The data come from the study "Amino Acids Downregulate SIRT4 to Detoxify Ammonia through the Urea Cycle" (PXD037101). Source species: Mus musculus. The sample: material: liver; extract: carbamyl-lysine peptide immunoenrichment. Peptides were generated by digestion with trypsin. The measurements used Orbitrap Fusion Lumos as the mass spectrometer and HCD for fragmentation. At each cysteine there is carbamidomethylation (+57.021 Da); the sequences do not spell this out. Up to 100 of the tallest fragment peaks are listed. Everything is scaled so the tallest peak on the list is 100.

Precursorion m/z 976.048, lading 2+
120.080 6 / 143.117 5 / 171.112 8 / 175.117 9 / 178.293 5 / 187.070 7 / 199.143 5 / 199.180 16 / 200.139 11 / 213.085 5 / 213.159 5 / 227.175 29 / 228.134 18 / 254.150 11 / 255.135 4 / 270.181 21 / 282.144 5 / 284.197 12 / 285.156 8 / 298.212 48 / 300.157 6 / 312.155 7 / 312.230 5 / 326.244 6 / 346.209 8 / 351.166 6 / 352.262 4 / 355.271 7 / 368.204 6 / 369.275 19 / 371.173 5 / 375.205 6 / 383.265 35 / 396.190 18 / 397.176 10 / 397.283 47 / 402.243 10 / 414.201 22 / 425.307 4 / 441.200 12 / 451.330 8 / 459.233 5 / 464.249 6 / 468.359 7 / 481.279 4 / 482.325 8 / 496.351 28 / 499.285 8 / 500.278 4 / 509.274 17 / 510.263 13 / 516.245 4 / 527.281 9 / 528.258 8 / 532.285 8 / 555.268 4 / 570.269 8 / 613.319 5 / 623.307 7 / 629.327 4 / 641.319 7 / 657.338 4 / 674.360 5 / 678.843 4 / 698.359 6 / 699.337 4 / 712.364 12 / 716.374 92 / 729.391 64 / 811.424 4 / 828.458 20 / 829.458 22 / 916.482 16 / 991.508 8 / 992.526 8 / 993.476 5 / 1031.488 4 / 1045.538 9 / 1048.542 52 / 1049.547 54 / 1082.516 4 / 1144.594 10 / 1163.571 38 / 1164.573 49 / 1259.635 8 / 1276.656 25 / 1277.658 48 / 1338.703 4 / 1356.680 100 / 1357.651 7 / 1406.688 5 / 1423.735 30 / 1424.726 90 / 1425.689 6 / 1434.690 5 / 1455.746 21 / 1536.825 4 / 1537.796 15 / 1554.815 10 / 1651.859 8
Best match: LIAVVVPDVESLPSWAQK (prob. 0.99)
Formula: C91H147N21O26; Explained intensity: 39%; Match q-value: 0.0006; Protein match: Long-chain-fatty-acid--CoA ligase 1 (Acsl1, P41216); Location: 598-615; Species: Mus musculus; Neutral mass: 1950.081 Da; Specificity: one end was not made by the enzyme; Order not fixed by the main ion series: P13-S14, A16-K18
Assigned peaks:
346.21 → y3+
532.29 → y4+
716.37 → y6+
829.46 → y7+
916.48 → y8+
1045.54 → y9+
1144.59 → y10+
1259.64 → y11+
1356.68 → y12+
678.84 → y12++
1455.75 → y13+
1554.82 → y14+
227.18 → b2+
298.21 → b3+
397.28 → b4+
496.35 → b5+
698.36 → y6-H2O+
699.34 → y6-NH3+
1536.83 → y14-H2O+
1537.80 → y14-NH3+
199.18 → a2+
270.18 → int AVV
284.20 → int IAV
312.16 → int VPD
371.17 → int PSW
383.27 → int IAVV
441.20 → int PDVE
570.27 → int PSWAQ